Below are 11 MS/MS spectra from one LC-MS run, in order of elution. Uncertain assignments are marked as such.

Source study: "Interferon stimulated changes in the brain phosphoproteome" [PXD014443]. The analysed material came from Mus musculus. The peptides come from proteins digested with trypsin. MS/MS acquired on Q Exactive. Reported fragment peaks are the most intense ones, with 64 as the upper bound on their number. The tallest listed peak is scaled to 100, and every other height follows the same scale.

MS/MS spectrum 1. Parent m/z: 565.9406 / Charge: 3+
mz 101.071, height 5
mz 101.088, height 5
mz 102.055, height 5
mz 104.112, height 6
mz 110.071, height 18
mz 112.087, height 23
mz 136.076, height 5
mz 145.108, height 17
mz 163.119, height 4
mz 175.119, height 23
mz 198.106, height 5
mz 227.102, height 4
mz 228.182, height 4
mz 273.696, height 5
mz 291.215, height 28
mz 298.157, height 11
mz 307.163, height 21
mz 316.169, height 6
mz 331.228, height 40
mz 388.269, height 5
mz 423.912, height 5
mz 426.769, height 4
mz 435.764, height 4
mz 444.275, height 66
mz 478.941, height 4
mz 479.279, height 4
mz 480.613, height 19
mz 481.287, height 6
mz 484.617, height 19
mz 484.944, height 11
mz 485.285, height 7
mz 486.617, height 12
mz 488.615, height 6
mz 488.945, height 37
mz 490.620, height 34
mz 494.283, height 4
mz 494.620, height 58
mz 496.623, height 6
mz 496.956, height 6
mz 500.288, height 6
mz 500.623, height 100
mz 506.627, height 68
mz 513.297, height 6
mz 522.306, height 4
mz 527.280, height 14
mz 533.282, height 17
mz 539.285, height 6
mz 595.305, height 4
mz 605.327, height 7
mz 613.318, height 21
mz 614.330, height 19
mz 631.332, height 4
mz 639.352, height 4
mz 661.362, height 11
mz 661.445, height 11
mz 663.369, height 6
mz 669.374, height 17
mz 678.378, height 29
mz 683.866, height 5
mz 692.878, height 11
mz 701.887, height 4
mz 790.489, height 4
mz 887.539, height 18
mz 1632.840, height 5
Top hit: [+144.1021]-SS[+79.9663]RSS[+79.9663]PELTRK[+144.1021] - 0.40; [+144.1021]-S[+79.9663]SRSS[+79.9663]PELTRK[+144.1021] - 0.40; [+144.1021]-S[+79.9663]SRS[+79.9663]SPELTRK[+144.1021] - 0.05; [+144.1021]-SS[+79.9663]RS[+79.9663]SPELTRK[+144.1021] - 0.05
What each peak is for the leading candidate:
102.06 → Imm-E
112.09 → Imm-R-NH3
145.11 → intact tag
291.22 → y1
331.23 → y4++
435.76 → y6-NH3++
444.28 → y6++
522.31 → y8-H3PO4++
533.28 → precursor-H3PO4+++
661.45 → y4
790.49 → y5
887.54 → y6

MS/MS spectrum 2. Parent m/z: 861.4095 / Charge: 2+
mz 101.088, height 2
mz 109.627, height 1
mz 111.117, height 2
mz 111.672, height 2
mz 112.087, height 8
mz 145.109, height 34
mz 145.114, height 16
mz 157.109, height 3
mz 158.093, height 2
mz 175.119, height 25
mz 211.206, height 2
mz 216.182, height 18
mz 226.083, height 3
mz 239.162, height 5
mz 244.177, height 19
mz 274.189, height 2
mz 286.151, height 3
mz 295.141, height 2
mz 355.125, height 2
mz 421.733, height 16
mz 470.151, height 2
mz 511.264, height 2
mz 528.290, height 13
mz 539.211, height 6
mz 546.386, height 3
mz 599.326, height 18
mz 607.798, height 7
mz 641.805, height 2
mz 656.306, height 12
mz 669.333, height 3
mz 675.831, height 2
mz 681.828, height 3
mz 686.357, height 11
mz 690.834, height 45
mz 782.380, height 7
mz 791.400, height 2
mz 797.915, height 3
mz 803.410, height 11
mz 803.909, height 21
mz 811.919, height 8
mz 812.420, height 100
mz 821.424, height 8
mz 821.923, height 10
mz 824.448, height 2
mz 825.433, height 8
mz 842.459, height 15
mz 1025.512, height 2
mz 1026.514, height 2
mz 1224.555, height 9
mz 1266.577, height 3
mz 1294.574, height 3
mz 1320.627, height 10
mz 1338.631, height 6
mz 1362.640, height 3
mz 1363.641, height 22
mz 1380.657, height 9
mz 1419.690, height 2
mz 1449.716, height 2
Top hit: [+144.1021]-VPS[+79.9663]QEDSRAPQQR - 0.98
What each peak is:
112.09 → Imm-R-NH3
145.11 → intact tag
157.11 → y1-H2O
158.09 → y1-NH3
175.12 → y1
216.18 → a1
244.18 → b1
286.15 → y2-NH3
421.73 → y7++
511.26 → y4-NH3
528.29 → y4
599.33 → y5
607.80 → y10++
690.83 → y12-H3PO4++
782.38 → b6-H3PO4
812.42 → precursor-H3PO4++
824.45 → y7-H2O
825.43 → y7-NH3
842.46 → y7
1025.51 → b8-H3PO4
1026.51 → b8-H3PO4 M+1
1380.66 → y12-H3PO4
1449.72 → b12-H3PO4

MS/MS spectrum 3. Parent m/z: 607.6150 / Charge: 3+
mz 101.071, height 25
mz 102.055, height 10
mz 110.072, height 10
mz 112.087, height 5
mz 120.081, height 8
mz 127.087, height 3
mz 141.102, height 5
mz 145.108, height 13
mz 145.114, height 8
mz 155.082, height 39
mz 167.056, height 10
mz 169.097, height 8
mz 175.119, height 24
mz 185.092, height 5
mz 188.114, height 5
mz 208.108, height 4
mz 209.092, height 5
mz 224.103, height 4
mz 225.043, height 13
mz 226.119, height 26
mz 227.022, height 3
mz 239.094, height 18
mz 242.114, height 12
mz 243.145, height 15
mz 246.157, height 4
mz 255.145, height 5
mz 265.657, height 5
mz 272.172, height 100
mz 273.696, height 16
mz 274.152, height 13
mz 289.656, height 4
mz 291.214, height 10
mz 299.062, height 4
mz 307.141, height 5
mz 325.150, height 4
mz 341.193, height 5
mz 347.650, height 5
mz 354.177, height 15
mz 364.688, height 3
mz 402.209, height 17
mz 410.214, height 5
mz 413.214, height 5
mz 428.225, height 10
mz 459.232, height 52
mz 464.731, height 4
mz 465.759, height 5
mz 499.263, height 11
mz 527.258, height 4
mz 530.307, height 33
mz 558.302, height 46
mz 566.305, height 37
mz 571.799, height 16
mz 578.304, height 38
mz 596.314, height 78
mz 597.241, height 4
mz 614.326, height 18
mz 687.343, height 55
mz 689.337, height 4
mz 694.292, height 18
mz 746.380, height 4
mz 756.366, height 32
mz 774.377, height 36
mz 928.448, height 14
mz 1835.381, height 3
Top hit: [+144.1021]-EQGVESPGAQPASS[+79.9663]PR - 0.98
What each peak is:
101.07 → Imm-Q
102.06 → Imm-E
112.09 → Imm-R-NH3
127.09 → internal PG-CO
141.10 → internal PA-CO
145.11 → intact tag
155.08 → internal PG
169.10 → internal PA
175.12 → y1
185.09 → internal SP
224.10 → internal SPG-H2O
226.12 → internal QP
242.11 → internal SPG
246.16 → a1
255.15 → y2-NH3
272.17 → y2
274.15 → b1
341.19 → y3-H3PO4
347.65 → y6++
354.18 → internal PGAQ
402.21 → b2
428.23 → y4-H3PO4
459.23 → b3
499.26 → y5-H3PO4
530.31 → a4
558.30 → b4
596.31 → y6-H3PO4
597.24 → y5
687.34 → b5
694.29 → y6
746.38 → a6
756.37 → b6-H2O
774.38 → b6
928.45 → b8

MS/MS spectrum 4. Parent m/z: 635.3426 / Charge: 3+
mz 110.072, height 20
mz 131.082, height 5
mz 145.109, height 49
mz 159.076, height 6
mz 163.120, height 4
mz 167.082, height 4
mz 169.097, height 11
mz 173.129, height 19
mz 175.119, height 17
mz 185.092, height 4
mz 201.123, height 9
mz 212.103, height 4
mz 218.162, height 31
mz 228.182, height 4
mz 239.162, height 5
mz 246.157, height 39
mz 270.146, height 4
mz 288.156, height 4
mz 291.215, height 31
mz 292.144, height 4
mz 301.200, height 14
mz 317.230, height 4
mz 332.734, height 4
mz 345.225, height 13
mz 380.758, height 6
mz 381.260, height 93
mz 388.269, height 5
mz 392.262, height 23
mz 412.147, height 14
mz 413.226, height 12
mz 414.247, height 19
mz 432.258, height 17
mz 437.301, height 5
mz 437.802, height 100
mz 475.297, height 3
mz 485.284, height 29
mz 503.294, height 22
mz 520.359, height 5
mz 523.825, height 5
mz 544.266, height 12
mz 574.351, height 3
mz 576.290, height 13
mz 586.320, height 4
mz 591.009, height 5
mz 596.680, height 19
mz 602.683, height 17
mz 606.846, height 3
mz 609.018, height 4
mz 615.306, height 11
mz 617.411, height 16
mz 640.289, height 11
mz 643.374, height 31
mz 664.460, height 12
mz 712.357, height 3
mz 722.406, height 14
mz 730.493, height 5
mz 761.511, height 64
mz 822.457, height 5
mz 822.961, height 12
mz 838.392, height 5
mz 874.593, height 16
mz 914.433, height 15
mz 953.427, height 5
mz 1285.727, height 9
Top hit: [+144.1021]-TVSASS[+79.9663]TGDLPK[+144.1021]TK[+144.1021] - 0.55; [+144.1021]-TVSAS[+79.9663]STGDLPK[+144.1021]TK[+144.1021] - 0.40
What each peak is for the leading candidate:
131.08 → internal SA-CO
145.11 → intact tag
159.08 → internal SA
218.16 → a1
246.16 → b1
291.22 → y1
317.23 → a2
332.73 → y3++
345.23 → b2
381.26 → y4++
392.26 → y2
414.25 → b3-H2O
432.26 → b3
437.80 → y5++
475.30 → a4
485.28 → b4-H2O
503.29 → b4
523.83 → y7++
574.35 → y8++
602.68 → precursor-H3PO4+++
664.46 → y3
761.51 → y4
874.59 → y5

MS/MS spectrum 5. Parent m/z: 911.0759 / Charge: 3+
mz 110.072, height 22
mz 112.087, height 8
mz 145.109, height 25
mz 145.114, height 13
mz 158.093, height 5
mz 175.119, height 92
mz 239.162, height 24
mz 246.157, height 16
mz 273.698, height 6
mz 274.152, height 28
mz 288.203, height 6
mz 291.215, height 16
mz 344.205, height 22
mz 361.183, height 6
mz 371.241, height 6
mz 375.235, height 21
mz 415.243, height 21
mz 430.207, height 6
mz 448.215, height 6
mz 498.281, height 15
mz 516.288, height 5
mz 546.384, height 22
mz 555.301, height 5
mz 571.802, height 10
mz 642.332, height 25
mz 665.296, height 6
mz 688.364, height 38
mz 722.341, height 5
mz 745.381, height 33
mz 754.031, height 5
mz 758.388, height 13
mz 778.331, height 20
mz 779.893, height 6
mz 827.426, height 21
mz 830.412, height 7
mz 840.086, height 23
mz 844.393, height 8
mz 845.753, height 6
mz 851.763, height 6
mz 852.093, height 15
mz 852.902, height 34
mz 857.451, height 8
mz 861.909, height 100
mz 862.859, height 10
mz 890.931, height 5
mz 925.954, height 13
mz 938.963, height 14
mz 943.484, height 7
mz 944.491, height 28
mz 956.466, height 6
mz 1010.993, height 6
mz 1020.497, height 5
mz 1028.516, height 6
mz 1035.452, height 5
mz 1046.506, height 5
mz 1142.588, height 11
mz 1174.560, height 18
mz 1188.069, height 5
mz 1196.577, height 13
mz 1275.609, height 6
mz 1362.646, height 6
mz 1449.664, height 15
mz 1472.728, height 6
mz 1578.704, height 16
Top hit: [+144.1021]-AQATGS[+79.9663]PHTS[+79.9663]PTHGGGRPMPMPVR - 0.85
What each peak is:
110.07 → Imm-H
112.09 → Imm-R-NH3
145.11 → intact tag
158.09 → y1-NH3
175.12 → y1
344.21 → b2
371.24 → y3
415.24 → b3
498.28 → b4-H2O
516.29 → b4
555.30 → b5-H2O
642.33 → b6-H3PO4
745.38 → y14++
779.89 → y15-H3PO4++
827.43 → y7
830.41 → y16-H3PO4++
1472.73 → y14-NH3

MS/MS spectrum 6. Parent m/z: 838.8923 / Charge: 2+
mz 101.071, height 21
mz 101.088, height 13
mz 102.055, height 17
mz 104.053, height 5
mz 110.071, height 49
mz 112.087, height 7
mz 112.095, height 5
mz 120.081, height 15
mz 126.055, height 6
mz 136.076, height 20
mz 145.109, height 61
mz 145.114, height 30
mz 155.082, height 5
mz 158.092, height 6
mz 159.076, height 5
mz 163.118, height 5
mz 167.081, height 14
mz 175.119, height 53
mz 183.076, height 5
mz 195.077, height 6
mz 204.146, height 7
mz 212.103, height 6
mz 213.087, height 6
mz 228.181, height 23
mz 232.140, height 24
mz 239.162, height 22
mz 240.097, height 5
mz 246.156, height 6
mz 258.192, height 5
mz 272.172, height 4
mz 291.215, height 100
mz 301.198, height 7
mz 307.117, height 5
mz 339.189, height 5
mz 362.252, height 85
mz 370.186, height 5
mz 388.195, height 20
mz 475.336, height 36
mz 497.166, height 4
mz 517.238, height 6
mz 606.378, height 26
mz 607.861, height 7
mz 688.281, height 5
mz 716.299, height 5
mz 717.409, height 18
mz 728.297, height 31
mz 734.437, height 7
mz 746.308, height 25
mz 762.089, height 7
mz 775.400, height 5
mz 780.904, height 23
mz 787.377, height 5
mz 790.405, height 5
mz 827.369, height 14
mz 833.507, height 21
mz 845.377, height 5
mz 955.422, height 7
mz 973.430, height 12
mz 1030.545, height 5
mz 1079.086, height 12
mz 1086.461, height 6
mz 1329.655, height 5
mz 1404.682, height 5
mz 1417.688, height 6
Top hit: [+144.1021]-SSS[+79.9663]ENDVQMLAK[+144.1021] - 0.65; [+144.1021]-SS[+79.9663]SENDVQMLAK[+144.1021] - 0.35
What each peak is for the leading candidate:
101.07 → Imm-Q
102.06 → Imm-E
104.05 → Imm-M
145.11 → intact tag
204.15 → a1
232.14 → b1
291.22 → y1
362.25 → y2
388.20 → b3-H3PO4
475.34 → y3
517.24 → b4-H3PO4
606.38 → y4
717.41 → y5-NH3
734.44 → y5
746.31 → b6-H3PO4
833.51 → y6
845.38 → b7-H3PO4
973.43 → b8-H3PO4

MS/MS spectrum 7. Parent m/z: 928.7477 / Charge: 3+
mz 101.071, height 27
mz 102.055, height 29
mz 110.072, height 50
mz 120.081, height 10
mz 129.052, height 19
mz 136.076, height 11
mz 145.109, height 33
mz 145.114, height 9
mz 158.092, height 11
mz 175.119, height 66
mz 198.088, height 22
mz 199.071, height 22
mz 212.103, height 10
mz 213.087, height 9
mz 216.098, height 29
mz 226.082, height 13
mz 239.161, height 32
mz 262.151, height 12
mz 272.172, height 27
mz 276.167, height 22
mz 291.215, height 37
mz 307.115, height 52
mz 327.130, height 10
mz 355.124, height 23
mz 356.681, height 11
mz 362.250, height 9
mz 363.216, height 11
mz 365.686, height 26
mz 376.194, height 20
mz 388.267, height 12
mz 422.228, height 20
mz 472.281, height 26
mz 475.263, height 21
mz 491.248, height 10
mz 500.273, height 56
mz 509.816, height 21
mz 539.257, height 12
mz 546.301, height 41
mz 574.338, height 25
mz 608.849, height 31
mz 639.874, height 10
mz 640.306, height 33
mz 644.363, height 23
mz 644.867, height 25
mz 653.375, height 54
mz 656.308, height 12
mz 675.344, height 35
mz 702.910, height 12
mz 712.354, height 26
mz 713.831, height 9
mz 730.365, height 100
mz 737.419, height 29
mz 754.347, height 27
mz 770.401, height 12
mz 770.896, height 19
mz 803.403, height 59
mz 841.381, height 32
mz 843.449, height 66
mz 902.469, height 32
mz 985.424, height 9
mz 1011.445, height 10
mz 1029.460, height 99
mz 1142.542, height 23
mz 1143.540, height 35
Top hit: [+144.1021]-AFHTEISS[+79.9663]SENNTLTSSNTYNSR - 0.30; [+144.1021]-AFHTEISSS[+79.9663]ENNTLTSSNTYNSR - 0.25; [+144.1021]-AFHTEISSSENNT[+79.9663]LTSSNTYNSR - 0.25; [+144.1021]-AFHTEIS[+79.9663]SSENNTLTSSNTYNSR - 0.20
What each peak is for the leading candidate:
102.06 → Imm-E
110.07 → Imm-H
120.08 → Imm-F
136.08 → Imm-Y
145.11 → intact tag
158.09 → y1-NH3
175.12 → y1
198.09 → internal NT-H2O
216.10 → internal NT
262.15 → y2
356.68 → b5-H2O++
363.22 → b2
365.69 → b5++
376.19 → y3
422.23 → b6++
472.28 → a3
500.27 → b3
539.26 → y4
640.31 → y5
712.35 → b5-H2O
730.37 → b5
754.35 → y6
841.38 → y7
843.45 → b6
1011.45 → y9-H2O
1029.46 → y9
1142.54 → y10

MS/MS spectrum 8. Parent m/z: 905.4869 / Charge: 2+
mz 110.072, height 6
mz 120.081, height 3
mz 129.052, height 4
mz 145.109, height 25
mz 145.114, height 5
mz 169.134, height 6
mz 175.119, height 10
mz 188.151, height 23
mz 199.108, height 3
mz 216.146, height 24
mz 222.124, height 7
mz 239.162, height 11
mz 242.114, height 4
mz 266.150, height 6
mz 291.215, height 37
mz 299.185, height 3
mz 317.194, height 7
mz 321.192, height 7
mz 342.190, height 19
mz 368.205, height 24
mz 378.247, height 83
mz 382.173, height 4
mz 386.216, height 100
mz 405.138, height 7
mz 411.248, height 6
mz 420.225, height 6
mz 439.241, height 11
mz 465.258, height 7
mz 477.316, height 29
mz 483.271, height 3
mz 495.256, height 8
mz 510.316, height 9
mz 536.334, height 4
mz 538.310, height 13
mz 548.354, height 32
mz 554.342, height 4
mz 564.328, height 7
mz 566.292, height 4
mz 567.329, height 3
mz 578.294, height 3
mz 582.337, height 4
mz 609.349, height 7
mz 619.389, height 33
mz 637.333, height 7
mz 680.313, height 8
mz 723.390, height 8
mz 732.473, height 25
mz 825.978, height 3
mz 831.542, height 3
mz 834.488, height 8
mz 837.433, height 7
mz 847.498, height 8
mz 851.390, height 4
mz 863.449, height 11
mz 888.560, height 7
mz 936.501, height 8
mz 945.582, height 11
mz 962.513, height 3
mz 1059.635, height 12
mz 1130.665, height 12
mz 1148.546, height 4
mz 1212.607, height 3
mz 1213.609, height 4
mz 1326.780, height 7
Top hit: [+144.1021]-ATS[+79.9663]PVANGGVLAAVSK[+144.1021] - 0.99
What each peak is:
145.11 → intact tag
188.15 → a1
216.15 → b1
291.22 → y1
299.19 → b2-H2O
317.19 → b2
378.25 → y2
386.22 → b3-H3PO4
477.32 → y3
483.27 → b4-H3PO4
548.35 → y4
582.34 → b5-H3PO4
619.39 → y5
680.31 → b5
732.47 → y6
831.54 → y7
888.56 → y8
945.58 → y9
1059.64 → y10
1130.67 → y11
1326.78 → y13

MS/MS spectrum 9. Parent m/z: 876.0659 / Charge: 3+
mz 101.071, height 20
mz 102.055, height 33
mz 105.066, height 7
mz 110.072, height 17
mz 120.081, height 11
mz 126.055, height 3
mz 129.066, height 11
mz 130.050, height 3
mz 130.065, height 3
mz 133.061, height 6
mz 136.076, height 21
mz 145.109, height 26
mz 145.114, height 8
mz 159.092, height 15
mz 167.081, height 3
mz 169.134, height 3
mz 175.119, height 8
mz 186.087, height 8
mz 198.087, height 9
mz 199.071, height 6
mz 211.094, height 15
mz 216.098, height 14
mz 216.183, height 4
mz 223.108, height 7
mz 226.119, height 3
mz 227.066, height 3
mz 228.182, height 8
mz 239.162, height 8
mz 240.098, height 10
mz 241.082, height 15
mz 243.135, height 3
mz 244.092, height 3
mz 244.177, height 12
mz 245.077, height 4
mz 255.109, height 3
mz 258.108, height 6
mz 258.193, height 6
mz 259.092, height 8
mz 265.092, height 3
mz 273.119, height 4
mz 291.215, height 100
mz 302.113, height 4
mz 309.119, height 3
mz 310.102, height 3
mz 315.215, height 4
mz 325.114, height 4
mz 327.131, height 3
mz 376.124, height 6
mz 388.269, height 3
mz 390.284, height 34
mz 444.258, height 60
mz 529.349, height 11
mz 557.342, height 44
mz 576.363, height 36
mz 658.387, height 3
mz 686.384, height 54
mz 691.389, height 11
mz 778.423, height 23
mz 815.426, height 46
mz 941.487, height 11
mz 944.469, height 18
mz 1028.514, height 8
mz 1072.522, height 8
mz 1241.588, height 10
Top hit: [+144.1021]-VAELEEEQSQGS[+79.9663]SSYSDWVK[+144.1021] - 0.45; [+144.1021]-VAELEEEQSQGSS[+79.9663]SYSDWVK[+144.1021] - 0.35; [+144.1021]-VAELEEEQS[+79.9663]QGSSSYSDWVK[+144.1021] - 0.15
What each peak is for the leading candidate:
101.07 → Imm-Q
102.06 → Imm-E
136.08 → Imm-Y
145.11 → intact tag
159.09 → Imm-W
186.09 → internal QG
198.09 → internal QS-H2O
216.10 → internal QS
216.18 → a1
240.10 → internal EQ-H2O
241.08 → internal EE-H2O
243.14 → internal EL
244.18 → b1
255.11 → internal SQG-H2O
258.11 → internal EQ
259.09 → internal EE
273.12 → internal SQG
291.22 → y1
302.11 → internal DW
315.22 → b2
390.28 → y2
444.26 → b3
529.35 → a4
557.34 → b4
576.36 → y3
658.39 → a5
686.38 → b5
691.39 → y4
778.42 → y5
815.43 → b6
941.49 → y6
944.47 → b7
1028.51 → y7
1072.52 → b8
1241.59 → y10-H3PO4

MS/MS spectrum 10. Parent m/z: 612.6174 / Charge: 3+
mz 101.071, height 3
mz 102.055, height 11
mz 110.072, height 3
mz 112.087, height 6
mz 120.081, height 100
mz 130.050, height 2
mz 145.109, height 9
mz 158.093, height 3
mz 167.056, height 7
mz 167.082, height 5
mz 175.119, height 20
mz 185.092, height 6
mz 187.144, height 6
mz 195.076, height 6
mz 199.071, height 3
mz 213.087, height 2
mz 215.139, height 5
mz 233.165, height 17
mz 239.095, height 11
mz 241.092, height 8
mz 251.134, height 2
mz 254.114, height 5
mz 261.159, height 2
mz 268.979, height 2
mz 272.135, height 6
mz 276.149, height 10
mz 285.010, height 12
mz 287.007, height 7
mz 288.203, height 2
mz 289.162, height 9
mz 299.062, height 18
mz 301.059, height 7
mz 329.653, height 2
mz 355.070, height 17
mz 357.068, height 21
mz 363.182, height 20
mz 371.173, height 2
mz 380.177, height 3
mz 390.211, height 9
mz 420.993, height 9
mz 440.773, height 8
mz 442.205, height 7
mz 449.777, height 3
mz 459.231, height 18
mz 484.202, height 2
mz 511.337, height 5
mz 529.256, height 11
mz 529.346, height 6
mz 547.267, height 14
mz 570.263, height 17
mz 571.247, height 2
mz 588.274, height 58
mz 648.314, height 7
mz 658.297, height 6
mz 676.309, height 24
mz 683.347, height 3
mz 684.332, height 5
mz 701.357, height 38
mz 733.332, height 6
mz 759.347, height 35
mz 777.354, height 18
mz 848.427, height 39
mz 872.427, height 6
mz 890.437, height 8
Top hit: [+144.1021]-MSPSETLFLES[+79.9663]TNR - 0.95
What each peak is:
102.06 → Imm-E
112.09 → Imm-R-NH3
120.08 → Imm-F
145.11 → intact tag
158.09 → y1-NH3
167.08 → internal SP-H2O
175.12 → y1
185.09 → internal SP
187.14 → internal TL-CO
215.14 → internal TL
233.17 → internal LF-CO
261.16 → internal LF
272.14 → y2-NH3
276.15 → b1
289.16 → y2
363.18 → b2
390.21 → y3
459.23 → y4-H3PO4
529.26 → b4-H2O
547.27 → b4
588.27 → y5-H3PO4
648.31 → a5
658.30 → b5-H2O
676.31 → b5
701.36 → y6-H3PO4
759.35 → b6-H2O
777.35 → b6
848.43 → y7-H3PO4
872.43 → b7-H2O
890.44 → b7

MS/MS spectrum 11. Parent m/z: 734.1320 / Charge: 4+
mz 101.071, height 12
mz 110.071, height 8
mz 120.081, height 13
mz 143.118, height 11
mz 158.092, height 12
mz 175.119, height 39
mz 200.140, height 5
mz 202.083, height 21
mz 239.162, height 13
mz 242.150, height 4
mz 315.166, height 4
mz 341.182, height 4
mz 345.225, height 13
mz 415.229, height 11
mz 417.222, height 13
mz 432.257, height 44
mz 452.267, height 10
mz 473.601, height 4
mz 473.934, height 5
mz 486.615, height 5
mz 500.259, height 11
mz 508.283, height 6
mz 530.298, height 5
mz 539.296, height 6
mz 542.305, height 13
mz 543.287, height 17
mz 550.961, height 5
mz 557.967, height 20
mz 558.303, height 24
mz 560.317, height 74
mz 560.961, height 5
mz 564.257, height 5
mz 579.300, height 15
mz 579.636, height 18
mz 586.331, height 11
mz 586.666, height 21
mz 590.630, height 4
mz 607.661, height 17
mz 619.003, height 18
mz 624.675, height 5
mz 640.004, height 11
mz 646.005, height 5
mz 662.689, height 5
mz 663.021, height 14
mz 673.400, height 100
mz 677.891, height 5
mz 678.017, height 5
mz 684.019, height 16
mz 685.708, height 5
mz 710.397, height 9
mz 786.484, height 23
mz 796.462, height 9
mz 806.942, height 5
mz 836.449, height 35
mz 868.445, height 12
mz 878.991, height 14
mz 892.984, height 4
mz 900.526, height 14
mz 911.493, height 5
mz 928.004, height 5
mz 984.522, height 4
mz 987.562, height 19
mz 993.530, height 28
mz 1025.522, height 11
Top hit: [+144.1021]-GSQM[+15.9949]PLK[+144.1021]RFS[+79.9663]MEGISNILQSGIR - 0.95
What each peak is:
101.07 → Imm-Q
120.08 → Imm-F
158.09 → y1-NH3
175.12 → y1
202.08 → internal SN
242.15 → internal LQ
315.17 → internal ISN
345.23 → y3
415.23 → y4-NH3
417.22 → b3
432.26 → y4
500.26 → b4-CH4SO
542.31 → y5-H2O
543.29 → y5-NH3
560.32 → y5
564.26 → b4
673.40 → y6
710.40 → b6-CH4SO
786.48 → y7
868.45 → b13-H3PO4++
900.53 → y8
987.56 → y9
1025.52 → b16-H3PO4++